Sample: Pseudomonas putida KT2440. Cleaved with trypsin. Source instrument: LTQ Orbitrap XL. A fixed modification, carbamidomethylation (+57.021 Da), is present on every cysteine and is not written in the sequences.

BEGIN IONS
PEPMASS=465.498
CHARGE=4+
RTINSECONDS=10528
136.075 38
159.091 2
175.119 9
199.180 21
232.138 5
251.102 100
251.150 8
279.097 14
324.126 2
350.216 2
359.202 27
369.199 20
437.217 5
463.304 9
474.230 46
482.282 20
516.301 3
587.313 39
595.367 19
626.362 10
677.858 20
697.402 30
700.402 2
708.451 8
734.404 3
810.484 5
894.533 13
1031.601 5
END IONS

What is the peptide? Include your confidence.
DYLLDAHHWLILHGR
Confidence: almost certain

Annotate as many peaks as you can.
mz,ion
136.075,Imm-Y
159.091,Imm-W
175.119,y1
232.138,y2
251.102,a2
279.097,b2
369.199,y3
437.217,int(LDAH)
474.230,b8-H2O^2
482.282,y4
516.301,y8^2
595.367,y5
677.858,y11^2
708.451,y6
734.404,y12^2
894.533,y7
1031.601,y8
Looks chimeric with: HLVIYALLDSPR [z=3] - b2 251.150, b3 350.216, y3 359.202, b4 463.304, y5 587.313, b5 626.362, b6 697.402, y6 700.402, b7 810.484